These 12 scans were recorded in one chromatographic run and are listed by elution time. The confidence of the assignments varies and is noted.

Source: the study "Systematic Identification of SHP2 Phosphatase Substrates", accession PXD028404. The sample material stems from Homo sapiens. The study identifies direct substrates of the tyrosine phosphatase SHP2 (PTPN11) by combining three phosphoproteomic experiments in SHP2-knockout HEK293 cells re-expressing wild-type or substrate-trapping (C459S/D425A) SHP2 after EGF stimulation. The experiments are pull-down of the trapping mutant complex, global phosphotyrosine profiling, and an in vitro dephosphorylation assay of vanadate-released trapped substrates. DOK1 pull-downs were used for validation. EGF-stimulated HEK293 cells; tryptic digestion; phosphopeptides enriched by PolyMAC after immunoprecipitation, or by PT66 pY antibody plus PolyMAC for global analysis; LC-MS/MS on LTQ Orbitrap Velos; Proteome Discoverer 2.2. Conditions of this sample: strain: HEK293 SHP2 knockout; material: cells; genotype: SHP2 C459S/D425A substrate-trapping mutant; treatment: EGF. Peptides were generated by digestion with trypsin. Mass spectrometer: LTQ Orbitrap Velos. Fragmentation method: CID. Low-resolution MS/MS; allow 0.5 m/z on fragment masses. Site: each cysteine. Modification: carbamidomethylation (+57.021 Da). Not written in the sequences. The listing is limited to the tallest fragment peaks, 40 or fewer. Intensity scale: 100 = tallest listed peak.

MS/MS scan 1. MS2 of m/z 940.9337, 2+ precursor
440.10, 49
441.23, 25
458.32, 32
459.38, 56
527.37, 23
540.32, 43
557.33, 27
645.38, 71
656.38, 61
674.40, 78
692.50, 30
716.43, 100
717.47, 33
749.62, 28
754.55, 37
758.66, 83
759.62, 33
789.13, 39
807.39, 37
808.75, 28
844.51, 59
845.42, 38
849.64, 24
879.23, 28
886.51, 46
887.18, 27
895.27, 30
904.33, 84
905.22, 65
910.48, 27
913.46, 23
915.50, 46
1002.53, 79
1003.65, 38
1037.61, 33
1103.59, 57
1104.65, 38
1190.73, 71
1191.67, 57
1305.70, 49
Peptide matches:
1) YSDPLDSTSAQAGEGVQR [99%]
Precursor mass error: -1.0 ppm | Protein's organism: Homo sapiens
Peak identities:
ion	m/z
y4	459.38
y6	645.38
y7	716.43
y8	844.51
y9	915.50
y9²⁺	458.32
y10	1002.53
y11	1103.59
y12	1190.73
y13	1305.70
y15²⁺	758.66
b8	879.23
b10	1037.61
y15-H2O²⁺	749.62
y7 M+1	717.47
y8 M+1	845.42
y10 M+1	1003.65
y11 M+1	1104.65
y12 M+1	1191.67

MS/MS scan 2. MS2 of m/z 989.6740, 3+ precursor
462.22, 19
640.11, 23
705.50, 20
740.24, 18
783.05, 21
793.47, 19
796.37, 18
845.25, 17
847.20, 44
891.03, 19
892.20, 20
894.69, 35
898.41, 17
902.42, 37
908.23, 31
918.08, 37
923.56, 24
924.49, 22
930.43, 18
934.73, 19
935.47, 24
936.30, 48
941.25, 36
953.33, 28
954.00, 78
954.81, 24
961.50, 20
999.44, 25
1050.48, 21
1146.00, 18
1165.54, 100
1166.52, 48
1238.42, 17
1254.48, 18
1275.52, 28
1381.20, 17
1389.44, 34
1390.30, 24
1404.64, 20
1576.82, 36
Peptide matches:
1) M(+15.99)ESEGGADDS(+79.97)AEEGDLLDDDDNEDRGD [90%]
2) M(+15.99)ES(+79.97)EGGADDSAEEGDLLDDDDNEDRGD [10%]
Precursor mass error: -1.3 ppm | Protein's organism: Homo sapiens
Peak identities for the leading candidate:
ion	m/z
y4	462.22
y6	705.50
y8	935.47
y9	1050.48
y10	1165.54
y11²⁺	640.11
y15²⁺	847.20
y23²⁺	1238.42
b8	793.47
b9	908.23
b12	1275.52
b13	1404.64
b15	1576.82
b16²⁺	845.25
b25²⁺	1389.44
b15-H3PO4²⁺	740.24
b16-H3PO4²⁺	796.37
y10 M+1	1166.52

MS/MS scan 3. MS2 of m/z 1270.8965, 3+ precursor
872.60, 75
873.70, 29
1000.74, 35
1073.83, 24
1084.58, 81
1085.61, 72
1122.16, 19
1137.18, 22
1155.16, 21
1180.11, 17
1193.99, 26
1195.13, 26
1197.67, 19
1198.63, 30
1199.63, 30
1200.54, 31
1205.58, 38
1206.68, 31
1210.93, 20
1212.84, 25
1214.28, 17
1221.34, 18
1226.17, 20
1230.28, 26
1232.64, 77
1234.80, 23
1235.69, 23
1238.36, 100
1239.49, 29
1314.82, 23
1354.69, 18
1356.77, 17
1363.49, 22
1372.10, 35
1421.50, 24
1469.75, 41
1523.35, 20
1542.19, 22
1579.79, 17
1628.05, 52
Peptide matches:
1) KY(+79.97)TLENKEEGSLS(+79.97)DTEADAVSGQLPDPTTNPSAGK selected as M+1 [10%]
2) KYTLENKEEGS(+79.97)LS(+79.97)DTEADAVSGQLPDPTTNPSAGK selected as M+1 [5%]
3) KY(+79.97)TLENKEEGS(+79.97)LSDTEADAVSGQLPDPTTNPSAGK selected as M+1 [5%]
4) KY(+79.97)TLENKEEGSLSDT(+79.97)EADAVSGQLPDPTTNPSAGK selected as M+1 [5%]
Peak identities for the leading candidate:
ion	m/z
y9	872.60
y11	1084.58
y12	1197.67
y15	1469.75
y24²⁺	1226.17
b9-NH3	1198.63
b21-H2O²⁺	1205.58
b22-H3PO4²⁺	1193.99
b24-H3PO4²⁺	1314.82
b25-H3PO4²⁺ or b24²⁺	1363.49
prec-H3PO4³⁺	1238.36
y9 M+1	873.70

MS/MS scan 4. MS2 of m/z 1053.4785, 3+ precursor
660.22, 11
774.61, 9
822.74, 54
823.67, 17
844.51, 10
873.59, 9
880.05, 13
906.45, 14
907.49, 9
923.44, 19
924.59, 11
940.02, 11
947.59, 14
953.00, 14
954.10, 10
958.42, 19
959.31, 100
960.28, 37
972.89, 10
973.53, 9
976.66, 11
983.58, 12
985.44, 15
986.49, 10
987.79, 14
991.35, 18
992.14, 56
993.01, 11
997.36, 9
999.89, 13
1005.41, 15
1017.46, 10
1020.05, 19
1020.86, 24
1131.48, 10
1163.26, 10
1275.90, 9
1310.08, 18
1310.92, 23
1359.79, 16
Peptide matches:
1) IAPCPS(+79.97)QDSLYSDPLDSTSAQAGEGVQRK selected as M+1 [45%]
2) IAPCPSQDS(+79.97)LYSDPLDSTSAQAGEGVQRK selected as M+1 [35%]
3) IAPCPSQDSLY(+79.97)SDPLDSTSAQAGEGVQRK selected as M+1 [5%]
Protein's organism: Homo sapiens
Peak identities for the leading candidate:
ion	m/z
y8	844.51
y16²⁺	822.74
y17²⁺	880.05
y18²⁺	923.44
y24²⁺	1310.08
y27³⁺	992.14
b10-H2O	1131.48
y27-H3PO4³⁺ or y26³⁺	959.31
y19²⁺ or b18-H2O²⁺	1005.41
prec-H3PO4³⁺	1020.86

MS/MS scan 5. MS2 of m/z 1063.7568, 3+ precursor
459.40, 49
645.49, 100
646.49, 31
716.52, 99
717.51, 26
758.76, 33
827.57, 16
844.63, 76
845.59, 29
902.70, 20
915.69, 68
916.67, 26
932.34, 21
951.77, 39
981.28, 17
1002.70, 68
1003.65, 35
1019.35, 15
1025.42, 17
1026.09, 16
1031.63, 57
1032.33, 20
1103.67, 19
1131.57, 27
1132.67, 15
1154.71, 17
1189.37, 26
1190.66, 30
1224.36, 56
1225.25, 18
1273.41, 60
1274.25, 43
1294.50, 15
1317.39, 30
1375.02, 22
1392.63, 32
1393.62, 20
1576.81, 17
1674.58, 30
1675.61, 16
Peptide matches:
1) IAPCPS(+79.97)QDS(+79.97)LYS(+79.97)DPLDSTSAQAGEGVQR [50%]
2) IAPCPS(+79.97)QDS(+79.97)LY(+79.97)SDPLDSTSAQAGEGVQR [10%]
3) IAPCPS(+79.97)QDSLY(+79.97)S(+79.97)DPLDSTSAQAGEGVQR [10%]
Peak identities for the leading candidate:
ion	m/z
y4	459.40
y6	645.49
y7	716.52
y8	844.63
y9	915.69
y10	1002.70
y11	1103.67
y12	1190.66
y15²⁺	758.76
y18²⁺	981.28
y24²⁺	1375.02
b11	1392.63
b13	1674.58
b22²⁺	1273.41
y8-NH3	827.57
b10-H3PO4	1131.57
b13-H3PO4	1576.81
b16-H3PO4²⁺	951.77
b22-H3PO4²⁺	1224.36
y18-H3PO4²⁺ or b8-NH3	932.34
b24-H3PO4²⁺ or y23-H2O²⁺	1317.39
y6 M+1	646.49
y7 M+1	717.51
y8 M+1	845.59
y9 M+1	916.67
y10 M+1	1003.65
b10-H3PO4 M+1	1132.67
b11 M+1	1393.62
b13 M+1	1675.61

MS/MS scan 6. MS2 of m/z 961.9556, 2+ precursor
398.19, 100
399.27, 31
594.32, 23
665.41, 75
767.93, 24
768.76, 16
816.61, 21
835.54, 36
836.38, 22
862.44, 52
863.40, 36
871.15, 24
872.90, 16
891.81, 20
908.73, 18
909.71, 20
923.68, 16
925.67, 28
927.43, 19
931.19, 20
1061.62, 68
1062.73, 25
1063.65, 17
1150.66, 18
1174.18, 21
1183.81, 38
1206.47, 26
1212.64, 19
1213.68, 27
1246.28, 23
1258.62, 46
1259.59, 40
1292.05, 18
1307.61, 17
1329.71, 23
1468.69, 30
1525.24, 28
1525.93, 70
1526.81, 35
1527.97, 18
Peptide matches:
1) EDPIYDEPEGLAPVPPQG [90%]
Precursor mass error: +1.1 ppm | Protein's organism: Homo sapiens
Peak identities:
ion	m/z
y4	398.19
y6	594.32
y7	665.41
y9	835.54
y11	1061.62
y14	1468.69
b7	862.44
b11	1258.62
b12	1329.71
b14	1525.93
y4 M+1	399.27
y9 M+1	836.38
b7 M+1	863.40
y11 M+1	1062.73
b11 M+1	1259.59
b14 M+1	1526.81

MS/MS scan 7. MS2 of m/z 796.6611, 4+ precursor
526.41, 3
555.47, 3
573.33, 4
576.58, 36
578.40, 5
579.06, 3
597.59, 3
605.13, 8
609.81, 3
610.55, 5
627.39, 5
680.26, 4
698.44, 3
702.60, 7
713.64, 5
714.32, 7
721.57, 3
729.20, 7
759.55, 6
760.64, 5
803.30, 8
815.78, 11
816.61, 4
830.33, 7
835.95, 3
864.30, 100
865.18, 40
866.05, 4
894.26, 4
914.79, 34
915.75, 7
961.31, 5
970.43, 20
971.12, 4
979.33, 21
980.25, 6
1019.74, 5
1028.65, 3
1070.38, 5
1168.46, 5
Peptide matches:
1) LAECVSVAPVTVETPPEPGATAFRLDTAQR selected as M+1 [85%]
Protein's organism: Homo sapiens
Peak identities:
ion	m/z
y15²⁺	815.78
y16²⁺	864.30
y16³⁺	576.58
y17²⁺	914.79
y18²⁺	979.33
y19²⁺	1028.65
b7	759.55
b8	830.33
y18-NH3²⁺ or y18-H2O²⁺	970.43

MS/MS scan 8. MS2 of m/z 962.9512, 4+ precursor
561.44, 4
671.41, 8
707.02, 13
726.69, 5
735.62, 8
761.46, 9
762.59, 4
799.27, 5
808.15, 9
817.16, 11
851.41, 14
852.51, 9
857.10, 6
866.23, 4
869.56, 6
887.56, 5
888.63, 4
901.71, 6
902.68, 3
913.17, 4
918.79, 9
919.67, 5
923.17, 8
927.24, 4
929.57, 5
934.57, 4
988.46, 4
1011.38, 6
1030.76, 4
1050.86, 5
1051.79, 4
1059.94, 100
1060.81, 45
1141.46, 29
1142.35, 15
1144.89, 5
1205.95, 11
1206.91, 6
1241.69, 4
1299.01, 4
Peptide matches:
1) TSARDASPTPS(+79.97)TDAEYPAN(+0.98)GSGADRIYDLNIPAFVK [60%]
2) TSARDAS(+79.97)PTPSTDAEYPANGSGADRIYDLNIPAFVK selected as M+1 [10%]
3) TSARDASPTPS(+79.97)TDAEYPANGSGADRIYDLN(+0.98)IPAFVK [10%]
Peak identities for the leading candidate:
ion	m/z
y5	561.44
y8	901.71
y17²⁺	918.79
y20²⁺	1059.94
y20³⁺	707.02
y21²⁺	1141.46
y21³⁺	761.46
y22²⁺	1205.95
y23²⁺	1241.69
b9	887.56
b15-H3PO4²⁺	735.62
b16-H3PO4²⁺	817.16
b21-H3PO4²⁺	1030.76
y8 M+1	902.68

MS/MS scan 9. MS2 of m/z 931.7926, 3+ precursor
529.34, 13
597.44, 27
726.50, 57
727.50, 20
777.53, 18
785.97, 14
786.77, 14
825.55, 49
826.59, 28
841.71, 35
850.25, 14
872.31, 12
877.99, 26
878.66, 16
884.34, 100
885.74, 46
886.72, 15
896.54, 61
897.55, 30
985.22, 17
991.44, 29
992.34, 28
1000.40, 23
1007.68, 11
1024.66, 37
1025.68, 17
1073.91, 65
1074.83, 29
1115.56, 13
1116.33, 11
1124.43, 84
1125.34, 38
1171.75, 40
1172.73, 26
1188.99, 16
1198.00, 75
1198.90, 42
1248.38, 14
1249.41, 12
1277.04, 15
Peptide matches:
1) SGPGTFTFQTAQGNDIFQAVETAIHR [99%]
Precursor mass error: +1.5 ppm | Protein's organism: Homo sapiens
Peak identities:
ion	m/z
y5	597.44
y6	726.50
y7	825.55
y8	896.54
y9	1024.66
y10	1171.75
y14²⁺	785.97
y15²⁺	850.25
y18²⁺	1000.40
y19²⁺	1073.91
y20²⁺	1124.43
y21²⁺	1198.00
y22²⁺	1248.38
y23²⁺	1277.04
b19²⁺	985.22
b6-H2O	529.34
y16²⁺ or b17²⁺	885.74
y9-NH3 or b10-NH3	1007.68
y6 M+1	727.50
y7 M+1	826.59
y8 M+1	897.55
y9 M+1	1025.68
y10 M+1	1172.73

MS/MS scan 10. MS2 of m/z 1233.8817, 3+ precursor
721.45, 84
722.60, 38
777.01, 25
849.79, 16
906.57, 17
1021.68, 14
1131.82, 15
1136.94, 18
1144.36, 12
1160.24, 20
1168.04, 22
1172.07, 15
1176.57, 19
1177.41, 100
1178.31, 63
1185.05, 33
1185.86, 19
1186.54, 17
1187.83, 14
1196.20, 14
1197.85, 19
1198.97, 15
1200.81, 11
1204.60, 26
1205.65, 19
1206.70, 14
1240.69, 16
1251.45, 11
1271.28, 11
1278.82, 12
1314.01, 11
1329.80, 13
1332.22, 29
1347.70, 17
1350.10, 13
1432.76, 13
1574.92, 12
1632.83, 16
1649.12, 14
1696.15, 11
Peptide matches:
1) VS(+79.97)LTCMITDFFPEDITVEWQWNGQPAENYK selected as M+1 [30%]
2) VSLTCMIT(+79.97)DFFPEDITVEWQWNGQPAENYK selected as M+1 [10%]
3) VSLT(+79.97)CMITDFFPEDITVEWQWNGQPAENYK selected as M+1 [10%]
4) VSLTCMITDFFPEDIT(+79.97)VEWQWNGQPAENYK selected as M+1 [10%]
Peak identities for the leading candidate:
ion	m/z
y6	721.45
y8	906.57
y13-NH3	1632.83
y6 M+1	722.60

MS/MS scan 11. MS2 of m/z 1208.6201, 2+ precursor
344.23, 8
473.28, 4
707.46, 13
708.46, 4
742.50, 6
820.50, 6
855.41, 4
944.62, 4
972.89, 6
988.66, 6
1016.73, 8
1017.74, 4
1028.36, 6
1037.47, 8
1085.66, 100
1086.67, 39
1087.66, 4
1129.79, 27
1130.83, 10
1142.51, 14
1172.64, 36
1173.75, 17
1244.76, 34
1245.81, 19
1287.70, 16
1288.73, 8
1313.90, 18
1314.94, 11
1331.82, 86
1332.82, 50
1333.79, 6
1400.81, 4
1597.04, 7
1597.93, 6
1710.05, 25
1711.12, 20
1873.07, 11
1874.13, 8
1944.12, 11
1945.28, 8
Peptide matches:
1) LPSPPGPQELLDSPPALYAEPLD [90%]
Precursor mass error: +1.9 ppm | Protein's organism: Homo sapiens
Peak identities:
ion	m/z
y3	344.23
y4	473.28
y6	707.46
y7	820.50
y10	1085.66
y11	1172.64
y12	1287.70
b10	1016.73
b11	1129.79
b12	1244.76
b13	1331.82
b16	1597.04
b17	1710.05
b18	1873.07
b19	1944.12
b13-H2O	1313.90
y6 M+1	708.46
b10 M+1	1017.74
y10 M+1	1086.67
b11 M+1	1130.83
y11 M+1	1173.75
b12 M+1	1245.81
y12 M+1	1288.73
b13-H2O M+1	1314.94
b13 M+1	1332.82
b16 M+1	1597.93
b17 M+1	1711.12
b18 M+1	1874.13
b19 M+1	1945.28

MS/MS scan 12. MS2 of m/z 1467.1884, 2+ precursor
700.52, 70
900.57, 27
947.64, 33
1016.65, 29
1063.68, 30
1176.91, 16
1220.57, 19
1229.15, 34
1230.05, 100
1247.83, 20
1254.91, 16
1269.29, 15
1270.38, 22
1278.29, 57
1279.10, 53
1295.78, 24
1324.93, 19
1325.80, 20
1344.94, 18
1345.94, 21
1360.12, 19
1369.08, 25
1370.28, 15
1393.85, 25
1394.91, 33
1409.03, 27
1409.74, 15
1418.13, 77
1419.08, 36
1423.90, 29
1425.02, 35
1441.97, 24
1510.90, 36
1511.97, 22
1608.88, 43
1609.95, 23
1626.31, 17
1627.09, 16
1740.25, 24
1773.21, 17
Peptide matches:
1) LPS(+79.97)PPGPQELLDS(+79.97)PPALYAEPLDSLR selected as M+1 [55%]
2) LPS(+79.97)PPGPQ(+0.98)ELLDS(+79.97)PPALYAEPLDSLR [35%]
Protein's organism: Homo sapiens
Peak identities for the leading candidate:
ion	m/z
y6	700.52
y8	900.57
y9	1063.68
y10	1176.91
y11	1247.83
y12	1344.94
y13	1441.97
y14	1608.88
y22²⁺	1230.05
y23²⁺	1278.29
y13-H2O	1423.90
y14-H3PO4	1510.90
y23-H2O²⁺	1269.29
b13-H3PO4	1393.85
prec-H3PO4²⁺	1418.13
y14-H3PO4 M+1	1511.97
y14 M+1	1609.95